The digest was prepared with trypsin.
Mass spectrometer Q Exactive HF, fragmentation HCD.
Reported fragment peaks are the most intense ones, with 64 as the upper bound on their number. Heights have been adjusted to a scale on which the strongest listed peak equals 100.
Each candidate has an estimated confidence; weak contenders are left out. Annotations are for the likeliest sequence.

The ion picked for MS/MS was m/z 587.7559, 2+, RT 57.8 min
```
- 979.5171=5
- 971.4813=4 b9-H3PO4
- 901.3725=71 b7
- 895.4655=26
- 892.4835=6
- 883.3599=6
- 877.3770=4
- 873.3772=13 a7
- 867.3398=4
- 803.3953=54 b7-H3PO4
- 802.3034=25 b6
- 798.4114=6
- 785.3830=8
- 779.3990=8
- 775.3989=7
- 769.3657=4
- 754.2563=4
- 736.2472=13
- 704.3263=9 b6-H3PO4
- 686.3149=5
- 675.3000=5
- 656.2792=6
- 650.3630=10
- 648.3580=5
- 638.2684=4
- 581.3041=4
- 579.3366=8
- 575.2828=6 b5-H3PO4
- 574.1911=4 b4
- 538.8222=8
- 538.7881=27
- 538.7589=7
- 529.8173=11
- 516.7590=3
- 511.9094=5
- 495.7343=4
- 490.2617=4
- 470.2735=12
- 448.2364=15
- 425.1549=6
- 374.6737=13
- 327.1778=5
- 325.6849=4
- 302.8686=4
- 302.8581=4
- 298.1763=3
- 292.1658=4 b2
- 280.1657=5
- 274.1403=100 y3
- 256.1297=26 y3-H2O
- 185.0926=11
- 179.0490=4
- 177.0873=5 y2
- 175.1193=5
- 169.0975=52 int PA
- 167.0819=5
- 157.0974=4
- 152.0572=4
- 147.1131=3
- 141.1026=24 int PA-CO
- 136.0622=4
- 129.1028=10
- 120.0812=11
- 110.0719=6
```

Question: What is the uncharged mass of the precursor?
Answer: Neutral mass: 1173.497 Da; formula: (m/z − 1.00728) × 2.

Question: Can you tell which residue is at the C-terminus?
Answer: Serine (S)

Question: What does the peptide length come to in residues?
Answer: It has 10 residues.

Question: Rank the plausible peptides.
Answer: KYS[+79.9663]DVEVPAS (confidence 0.99)

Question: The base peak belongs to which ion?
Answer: That peak, m/z 274.1403, is y3: the last 3 residues (PAS), charge 1+.

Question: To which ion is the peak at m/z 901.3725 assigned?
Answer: At m/z 901.3725 the ion is b7, which denotes the first 7 residues (KYSDVEV), charge 1+.